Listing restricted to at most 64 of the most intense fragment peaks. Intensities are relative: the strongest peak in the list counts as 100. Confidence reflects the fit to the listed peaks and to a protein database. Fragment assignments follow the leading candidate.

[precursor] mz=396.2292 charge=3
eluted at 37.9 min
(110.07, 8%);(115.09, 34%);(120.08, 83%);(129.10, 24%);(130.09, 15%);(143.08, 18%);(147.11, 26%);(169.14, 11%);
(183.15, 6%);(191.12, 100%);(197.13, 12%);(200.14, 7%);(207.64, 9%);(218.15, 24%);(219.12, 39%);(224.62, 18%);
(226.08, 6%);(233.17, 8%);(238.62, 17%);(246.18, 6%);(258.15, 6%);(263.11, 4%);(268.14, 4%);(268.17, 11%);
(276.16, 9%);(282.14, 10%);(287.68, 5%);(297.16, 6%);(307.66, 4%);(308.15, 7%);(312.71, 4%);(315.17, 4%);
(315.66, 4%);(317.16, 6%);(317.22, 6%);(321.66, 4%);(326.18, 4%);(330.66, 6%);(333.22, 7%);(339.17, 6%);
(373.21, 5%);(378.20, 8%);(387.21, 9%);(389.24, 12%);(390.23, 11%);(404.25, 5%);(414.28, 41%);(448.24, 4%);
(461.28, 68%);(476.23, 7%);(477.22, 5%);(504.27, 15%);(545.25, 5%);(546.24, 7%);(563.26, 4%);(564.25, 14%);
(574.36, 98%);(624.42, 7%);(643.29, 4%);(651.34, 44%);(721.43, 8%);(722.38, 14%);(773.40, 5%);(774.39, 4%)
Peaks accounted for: 147.11 y1 +K | 218.15 y2 +A | 317.22 y3 +V | 414.28 y4 +P | 207.64 y4^2 | 624.42 y6 +PL | 312.71 y6^2 | 226.08 b2 +QD(-h2o) | 339.17 b3 +L | 476.23 b4 +H | 238.62 b4^2 | 563.26 b5 +S | 282.14 b5^2 | 330.66 b6^2 +P | 773.40 b7 +L | 387.21 b7^2 | 129.10 y1-H2O | 130.09 y1-NH3 | 200.14 y2-H2O | 545.25 b5-H2O | 546.24 b5-NH3 | 643.29 b6-NH3 | 321.66 b6-H2O^2 | 378.20 b7-H2O^2 | 448.24 a4 | 390.23 p-H2O^3 | 268.17 PVA internal | 110.07 imm(H)
Match: QD(-h2o)LHSPLPVAK
Posterior probability: 0.45
Runners-up: QDLHS(-h2o)PLPVAK (0.40)
Taxon: Carnobacterium maltaromaticum

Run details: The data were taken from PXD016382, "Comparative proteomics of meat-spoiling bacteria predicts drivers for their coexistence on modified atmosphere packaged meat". Conditions of this sample: material: bacterial cells; medium: meat simulation medium; time: exponential growth phase. Proteins were cut into peptides with trypsin. Spectra were recorded on Q Exactive HF-X using HCD fragmentation.